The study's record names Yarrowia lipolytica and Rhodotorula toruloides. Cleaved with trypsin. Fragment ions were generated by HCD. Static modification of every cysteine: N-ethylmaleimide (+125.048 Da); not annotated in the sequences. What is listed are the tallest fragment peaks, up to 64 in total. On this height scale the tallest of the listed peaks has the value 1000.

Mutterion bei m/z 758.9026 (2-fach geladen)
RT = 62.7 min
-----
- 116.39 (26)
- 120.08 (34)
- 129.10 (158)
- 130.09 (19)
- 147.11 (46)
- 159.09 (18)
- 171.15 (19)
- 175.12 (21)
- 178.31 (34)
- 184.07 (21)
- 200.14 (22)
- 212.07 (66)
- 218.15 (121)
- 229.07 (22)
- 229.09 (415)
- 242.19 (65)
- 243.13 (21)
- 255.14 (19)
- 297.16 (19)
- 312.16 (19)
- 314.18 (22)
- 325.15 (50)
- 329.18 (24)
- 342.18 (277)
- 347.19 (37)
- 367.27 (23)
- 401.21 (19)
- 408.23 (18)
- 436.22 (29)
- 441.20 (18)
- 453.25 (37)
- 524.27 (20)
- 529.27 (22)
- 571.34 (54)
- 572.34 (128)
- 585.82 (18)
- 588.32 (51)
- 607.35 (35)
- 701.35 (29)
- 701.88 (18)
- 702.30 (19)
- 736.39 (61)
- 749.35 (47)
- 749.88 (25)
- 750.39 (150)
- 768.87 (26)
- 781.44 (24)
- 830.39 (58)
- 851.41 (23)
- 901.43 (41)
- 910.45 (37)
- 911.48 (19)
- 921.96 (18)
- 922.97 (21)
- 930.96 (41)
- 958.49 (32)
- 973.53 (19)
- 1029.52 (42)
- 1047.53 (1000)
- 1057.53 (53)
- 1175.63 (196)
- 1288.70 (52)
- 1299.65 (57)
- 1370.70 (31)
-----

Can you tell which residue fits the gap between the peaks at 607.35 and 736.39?
Observed 129.04, residue mass 129.04, matched to glutamate (E).

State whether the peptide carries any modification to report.
No modifications to list.

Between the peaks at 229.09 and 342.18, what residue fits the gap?
Difference 113.09, in line with leucine or isoleucine (L/I) (residue mass 113.08).

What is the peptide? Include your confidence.
NNLKPVDEFLEAK
Confidence in the match: high

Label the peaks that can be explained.
147.11: y1+ +K; 218.15: y2+ +A; 347.19: y3+ +E; 607.35: y5+ +FL; 736.39: y6+ +E; 851.41: y7+ +D; 1047.53: y9+ +PV; 524.27: y9++; 1175.63: y10+ +K; 588.32: y10++; 1288.70: y11+ +L; 701.88: y12++ +N; 229.09: b2+ +NN; 342.18: b3+ +L; 910.45: b8+; 1057.53: b9+ +F; 529.27: b9++; 585.82: b10++ +L; 1299.65: b11+ +E; 1370.70: b12+ +A; 129.10: y1-H2O+; 130.09: y1-NH3+; 200.14: y2-H2O+; 329.18: y3-H2O+; 1029.52: y9-H2O+; 212.07: b2-NH3+; 325.15: b3-NH3+; 453.25: b4-NH3+; 314.18: a3+; 750.39: precursor-NH3++; 242.19: LK internal; 243.13: LE internal; 312.16: PVD internal; 441.20: PVDE internal; 701.35: PVDEFL internal; 120.08: immonium F

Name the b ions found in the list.
b2, b3, b8, b9, b10, b11 and b12.

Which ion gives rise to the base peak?
mz=1047.53; ion=y9+; description=the last 9 residues (PVDEFLEAK), charge 1+

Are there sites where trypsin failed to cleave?
No site was missed.

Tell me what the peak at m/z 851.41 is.
m/z 851.41 represents y7+, namely the last 7 residues (DEFLEAK), charge 1+.